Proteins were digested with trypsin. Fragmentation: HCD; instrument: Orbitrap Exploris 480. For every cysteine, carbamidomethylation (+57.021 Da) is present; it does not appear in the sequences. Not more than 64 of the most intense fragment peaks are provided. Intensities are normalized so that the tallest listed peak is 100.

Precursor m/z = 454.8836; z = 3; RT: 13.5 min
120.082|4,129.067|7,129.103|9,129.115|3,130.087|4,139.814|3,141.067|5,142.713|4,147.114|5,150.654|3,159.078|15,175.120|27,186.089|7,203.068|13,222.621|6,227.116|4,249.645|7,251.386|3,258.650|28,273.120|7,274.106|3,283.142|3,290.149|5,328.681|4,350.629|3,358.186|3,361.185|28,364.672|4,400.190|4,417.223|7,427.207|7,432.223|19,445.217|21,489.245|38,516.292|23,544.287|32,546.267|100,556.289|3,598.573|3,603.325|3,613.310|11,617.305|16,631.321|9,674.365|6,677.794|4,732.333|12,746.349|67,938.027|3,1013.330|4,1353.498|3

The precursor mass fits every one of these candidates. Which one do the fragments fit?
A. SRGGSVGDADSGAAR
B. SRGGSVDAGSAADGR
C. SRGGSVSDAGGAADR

C, that is, SRGGSVSDAGGAADR. Matching b and y ions: 4 for A, 5 for B and 13 for C.

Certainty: 99%
Peaks accounted for:
| m/z | ion |
|---|---|
| 175.120 | y(1) |
| 290.149 | y(2) |
| 361.185 | y(3) |
| 432.223 | y(4) |
| 489.245 | y(5) |
| 546.267 | y(6) |
| 617.305 | y(7) |
| 732.333 | y(8) |
| 358.186 | b(4) |
| 445.217 | b(5) |
| 544.287 | b(6) |
| 631.321 | b(7) |
| 746.349 | b(8) |
| 273.120 | y(2)-NH3 |
| 227.116 | b(2)-NH3 |
| 427.207 | b(5)-H2O |
| 613.310 | b(7)-H2O |
| 364.672 | b(8)-H2O^2+ |
| 400.190 | b(9)-H2O^2+ |
| 417.223 | a(5) |
| 516.292 | a(6) |
| 603.325 | a(7) |
| 129.067 | internal AG |
| 186.089 | internal AGG |
| 203.068 | internal SD |
| 274.106 | internal SDA |
| 129.115 | immonium R |